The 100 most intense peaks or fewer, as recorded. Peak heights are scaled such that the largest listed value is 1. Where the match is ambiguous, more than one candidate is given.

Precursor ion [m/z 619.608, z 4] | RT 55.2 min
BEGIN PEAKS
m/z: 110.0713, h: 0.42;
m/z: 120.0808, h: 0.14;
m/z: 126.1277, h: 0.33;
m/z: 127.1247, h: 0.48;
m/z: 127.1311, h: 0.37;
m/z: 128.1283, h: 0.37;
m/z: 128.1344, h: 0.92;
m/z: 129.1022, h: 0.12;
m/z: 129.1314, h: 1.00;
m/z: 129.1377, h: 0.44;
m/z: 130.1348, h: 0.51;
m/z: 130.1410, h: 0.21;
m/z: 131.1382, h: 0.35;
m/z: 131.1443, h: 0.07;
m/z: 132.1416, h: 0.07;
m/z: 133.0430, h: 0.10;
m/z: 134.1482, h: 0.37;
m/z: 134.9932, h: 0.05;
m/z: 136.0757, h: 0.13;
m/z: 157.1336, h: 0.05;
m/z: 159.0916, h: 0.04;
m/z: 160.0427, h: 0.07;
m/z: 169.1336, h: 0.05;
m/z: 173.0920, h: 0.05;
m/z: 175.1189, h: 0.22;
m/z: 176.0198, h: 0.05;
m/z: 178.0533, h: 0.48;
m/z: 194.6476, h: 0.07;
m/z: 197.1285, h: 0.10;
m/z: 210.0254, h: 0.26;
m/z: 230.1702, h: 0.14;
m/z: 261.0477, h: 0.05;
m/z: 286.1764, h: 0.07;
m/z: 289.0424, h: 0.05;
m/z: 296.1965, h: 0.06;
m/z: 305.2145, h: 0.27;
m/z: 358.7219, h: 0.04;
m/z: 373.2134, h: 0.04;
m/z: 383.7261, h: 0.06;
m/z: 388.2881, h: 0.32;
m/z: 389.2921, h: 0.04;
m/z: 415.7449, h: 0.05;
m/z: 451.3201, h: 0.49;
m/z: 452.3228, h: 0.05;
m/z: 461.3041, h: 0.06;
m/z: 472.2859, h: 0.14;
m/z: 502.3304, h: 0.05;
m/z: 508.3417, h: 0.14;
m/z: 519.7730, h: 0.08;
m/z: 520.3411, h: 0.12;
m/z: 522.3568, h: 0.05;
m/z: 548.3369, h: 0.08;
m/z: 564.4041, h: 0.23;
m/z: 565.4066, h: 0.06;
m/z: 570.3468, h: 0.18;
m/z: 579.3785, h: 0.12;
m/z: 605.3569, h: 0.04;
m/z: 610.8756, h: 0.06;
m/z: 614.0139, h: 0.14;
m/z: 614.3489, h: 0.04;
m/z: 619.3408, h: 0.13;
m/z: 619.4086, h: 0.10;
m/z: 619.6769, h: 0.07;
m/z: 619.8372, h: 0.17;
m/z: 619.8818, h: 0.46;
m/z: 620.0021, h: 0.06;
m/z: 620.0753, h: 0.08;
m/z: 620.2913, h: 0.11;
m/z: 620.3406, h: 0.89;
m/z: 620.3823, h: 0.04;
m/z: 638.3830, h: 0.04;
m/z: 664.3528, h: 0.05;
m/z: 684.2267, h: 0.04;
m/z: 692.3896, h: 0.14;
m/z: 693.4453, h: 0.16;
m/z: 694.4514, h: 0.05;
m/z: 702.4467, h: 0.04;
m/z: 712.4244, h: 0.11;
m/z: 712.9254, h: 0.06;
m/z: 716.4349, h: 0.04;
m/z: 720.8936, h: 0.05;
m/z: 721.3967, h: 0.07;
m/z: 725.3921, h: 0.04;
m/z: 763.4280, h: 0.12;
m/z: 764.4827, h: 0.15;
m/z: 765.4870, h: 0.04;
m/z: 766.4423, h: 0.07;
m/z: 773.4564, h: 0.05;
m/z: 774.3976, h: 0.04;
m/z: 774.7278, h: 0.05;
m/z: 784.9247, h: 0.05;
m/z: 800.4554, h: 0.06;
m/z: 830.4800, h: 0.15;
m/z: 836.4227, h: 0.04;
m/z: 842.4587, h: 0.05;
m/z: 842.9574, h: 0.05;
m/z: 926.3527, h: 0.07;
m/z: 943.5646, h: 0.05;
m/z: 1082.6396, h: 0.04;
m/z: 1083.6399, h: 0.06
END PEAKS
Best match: SK(tmtpro)GDALDK(tmtpro)C(cam)QAELK(tmtpro) (0.99)
Elemental formula: C88[13C]21H186N22[15N]6O33S
Share of listed intensity explained: 52%
Bonds covered: 9 of 13
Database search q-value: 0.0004
From protein: BAR/IMD domain-containing adapter protein 2 (Baiap2, Q8BKX1)
Species: Mus musculus
Precursor neutral mass: 2474.403 Da
Interpreted peaks:
126.13: reporter
127.12: reporter
127.13: reporter
128.13: reporter
128.13: reporter
129.13: reporter
129.14: reporter
130.13: reporter
130.14: reporter
131.14: reporter
131.14: reporter
132.14: reporter
133.04: imm(C(cam))
134.15: reporter
305.21: tag ion
373.21: b5-H2O²⁺
451.32: y1
452.32: y1 isotope
502.33: b2-H2O
520.34: b2
564.40: y2
565.41: y2 isotope
605.36: int(K(tmtpro)GD)
692.39: b4
693.45: y3
694.45: y3 isotope
712.42: b8²⁺
712.93: b8²⁺ isotope
721.40: int(K(tmtpro)C(cam)Q)
763.43: b5
764.48: y4
765.49: y4 isotope
800.46: y8²⁺
836.42: int(DK(tmtpro)C(cam)Q)

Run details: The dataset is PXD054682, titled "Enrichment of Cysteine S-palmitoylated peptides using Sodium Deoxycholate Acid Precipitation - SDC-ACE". The study's record names Acyrthosiphon pisum and Mus musculus. Sample details: material: tissue membrane protein fraction (pooled TMT mix of six tissues); tmt channels: kidney, heart, brain, liver, brown adipose tissue, white adipose tissue (2 replicates each), tissue mixture; extract: SDC-ACE enriched de-palmitoylated peptides; method: TMTpro labelling, high pH RP fractionation, Orbitrap Exploris 480, HCD; fraction: high pH fraction 05. Proteolysis was carried out with trypsin. Ion dissociation was performed by HCD.